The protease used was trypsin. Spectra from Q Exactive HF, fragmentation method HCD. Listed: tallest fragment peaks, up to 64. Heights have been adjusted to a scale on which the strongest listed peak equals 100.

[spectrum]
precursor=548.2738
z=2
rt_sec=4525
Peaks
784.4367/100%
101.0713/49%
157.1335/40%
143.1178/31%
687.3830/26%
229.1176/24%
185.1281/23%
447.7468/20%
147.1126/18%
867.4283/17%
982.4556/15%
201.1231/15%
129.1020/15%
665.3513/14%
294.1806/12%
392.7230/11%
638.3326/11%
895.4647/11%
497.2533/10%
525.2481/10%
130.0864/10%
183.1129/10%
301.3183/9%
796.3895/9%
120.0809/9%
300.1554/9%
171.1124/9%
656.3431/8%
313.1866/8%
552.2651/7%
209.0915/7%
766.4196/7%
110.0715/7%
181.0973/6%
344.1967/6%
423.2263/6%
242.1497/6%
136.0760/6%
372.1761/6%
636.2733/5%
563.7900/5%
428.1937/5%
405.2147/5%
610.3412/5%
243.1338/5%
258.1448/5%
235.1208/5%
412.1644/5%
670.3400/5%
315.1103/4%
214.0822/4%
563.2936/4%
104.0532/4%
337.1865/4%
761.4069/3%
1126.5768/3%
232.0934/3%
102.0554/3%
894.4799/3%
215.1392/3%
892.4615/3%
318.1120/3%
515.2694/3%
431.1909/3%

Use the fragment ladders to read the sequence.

The precursor has m/z 548.2738 and charge 2+, which gives a neutral mass of 1094.533 Da.

Stepping through the y ions from the C-terminus, beginning from water plus a proton (19.018):
y1 147.1126: +128.0948 = K
y2 294.1806: +147.0680 = F
y3 423.2263: +129.0457 = E
y4 552.2651: +129.0388 = E
y5 665.3513: +113.0862 = L/I
y6 796.3895: +131.0382 = M
y7 867.4283: +71.0388 = A
y8 982.4556: +115.0273 = D
What is left from the last y ion to MH+: 113.08 = L/I

Starting from a proton (1.007), the b series reads from the N-terminus:
b2 229.1176: +228.1103 = a gap, perhaps D + L/I, or E + V, or M + P
b3 300.1554: +71.0378 = A
b4 431.1909: +131.0355 = M

Answer: the peptide is LDAMLEEFK, with calculated mass 1094.532 Da. These steps cannot tell L from I.

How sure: 0.99
Fragment matches: 229.12 -> b2 | 147.11 -> y1 | 867.43 -> y7 | 982.46 -> y8 | 201.12 -> a2 | 129.10 -> y1-H2O | 665.35 -> y5 | 294.18 -> y2 | 130.09 -> y1-NH3 | 796.39 -> y6 | 120.08 -> Imm-F | 300.16 -> b3 | 552.27 -> y4 | 423.23 -> y3 | 372.18 -> int. LEE | 405.21 -> y3-H2O | 104.05 -> Imm-M | 102.06 -> Imm-E | 318.11 -> int. DAM | 431.19 -> b4